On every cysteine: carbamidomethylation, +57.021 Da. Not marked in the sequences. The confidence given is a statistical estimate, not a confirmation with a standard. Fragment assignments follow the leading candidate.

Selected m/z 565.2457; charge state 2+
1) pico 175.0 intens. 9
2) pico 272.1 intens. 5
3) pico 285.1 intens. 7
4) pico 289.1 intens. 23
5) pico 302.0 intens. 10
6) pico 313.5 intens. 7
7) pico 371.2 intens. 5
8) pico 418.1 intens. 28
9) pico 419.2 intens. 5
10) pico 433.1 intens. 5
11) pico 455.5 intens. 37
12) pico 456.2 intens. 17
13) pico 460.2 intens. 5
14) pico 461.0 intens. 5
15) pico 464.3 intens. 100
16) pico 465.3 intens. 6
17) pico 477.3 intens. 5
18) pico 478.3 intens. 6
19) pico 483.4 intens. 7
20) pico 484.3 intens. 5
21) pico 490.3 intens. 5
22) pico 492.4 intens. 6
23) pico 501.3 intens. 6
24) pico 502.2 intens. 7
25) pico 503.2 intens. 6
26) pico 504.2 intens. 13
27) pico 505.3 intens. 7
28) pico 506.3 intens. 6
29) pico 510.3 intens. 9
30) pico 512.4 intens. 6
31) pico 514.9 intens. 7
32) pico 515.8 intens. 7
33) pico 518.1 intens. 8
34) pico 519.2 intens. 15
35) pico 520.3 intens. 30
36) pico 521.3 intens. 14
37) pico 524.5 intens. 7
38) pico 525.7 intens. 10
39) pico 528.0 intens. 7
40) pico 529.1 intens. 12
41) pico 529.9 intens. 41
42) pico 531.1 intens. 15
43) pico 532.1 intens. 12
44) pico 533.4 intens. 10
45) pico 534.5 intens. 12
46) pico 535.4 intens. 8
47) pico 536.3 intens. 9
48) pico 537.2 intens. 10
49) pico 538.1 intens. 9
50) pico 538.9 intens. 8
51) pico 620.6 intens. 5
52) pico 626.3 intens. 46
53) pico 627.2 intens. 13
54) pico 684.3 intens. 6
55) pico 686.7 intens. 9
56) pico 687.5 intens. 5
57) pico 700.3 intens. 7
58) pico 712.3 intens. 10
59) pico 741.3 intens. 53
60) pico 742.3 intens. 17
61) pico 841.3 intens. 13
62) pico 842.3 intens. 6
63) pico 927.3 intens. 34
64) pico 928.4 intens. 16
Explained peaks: 175.0 (y1 or a2), 272.1 (y2-NH3), 289.1 (y2), 418.1 (y3), 419.2 (y3 iso1), 464.3 (y7++), 504.2 (b4), 529.9 (y8++), 537.2 (y4-H2O), 626.3 (y5), 627.2 (y5 iso1), 684.3 (a6), 712.3 (b6), 741.3 (y6), 742.3 (y6 iso1), 841.3 (b7), 842.3 (b7 iso1), 927.3 (y7), 928.4 (y7 iso1)
Candidate peptides:
* AMWDAHENR [99%]
Modifications: none | Monoisotopic mass: 1128.4771 Da | Error: -0.2 ppm | Matched intensity: 52% | Bonds covered: 6 of 8 | Precursor neutral mass: 1128.477 Da | Residues whose order the peaks leave open: A5-H6, N8-R9

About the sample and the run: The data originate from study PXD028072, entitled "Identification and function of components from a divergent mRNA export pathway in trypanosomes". Organism(s): Trypanosoma cruzi Dm28c. Protease: trypsin. Measurements were performed with LTQ Orbitrap XL ETD as the instrument. Low-resolution MS/MS; allow 0.5 m/z on fragment masses.